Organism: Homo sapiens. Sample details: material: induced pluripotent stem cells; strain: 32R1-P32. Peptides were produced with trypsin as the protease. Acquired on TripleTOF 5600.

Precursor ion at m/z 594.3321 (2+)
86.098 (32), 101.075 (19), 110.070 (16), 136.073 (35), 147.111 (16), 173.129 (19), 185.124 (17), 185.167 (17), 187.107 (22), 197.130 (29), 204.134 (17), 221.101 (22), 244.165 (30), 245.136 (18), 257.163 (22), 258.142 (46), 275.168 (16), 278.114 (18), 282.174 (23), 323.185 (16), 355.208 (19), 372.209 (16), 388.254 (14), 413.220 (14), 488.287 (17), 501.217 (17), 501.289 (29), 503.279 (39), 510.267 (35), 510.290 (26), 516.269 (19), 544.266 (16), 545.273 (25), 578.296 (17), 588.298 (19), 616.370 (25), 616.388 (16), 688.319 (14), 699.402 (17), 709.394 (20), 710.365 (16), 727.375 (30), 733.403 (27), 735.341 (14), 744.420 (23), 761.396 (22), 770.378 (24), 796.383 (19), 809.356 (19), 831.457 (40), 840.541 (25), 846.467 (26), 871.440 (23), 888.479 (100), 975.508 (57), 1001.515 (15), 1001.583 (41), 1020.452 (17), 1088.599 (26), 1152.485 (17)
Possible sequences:
1. VSLGSQIDLQK (very strong)
Elemental formula: C51H90N14O18
Monoisotopic mass: 1186.6558 Da
Species: Homo sapiens
Precursor neutral mass: 1186.650 Da
Peak identities:
mz,ion
86.098,imm(L/I)
147.111,y1
187.107,b2
258.142,y2-17
275.168,y2
388.254,y3
501.289,y9^2
503.279,y4
616.370,y5
744.420,y6
831.457,y7
871.440,y8-17
888.479,y8
1088.599,y10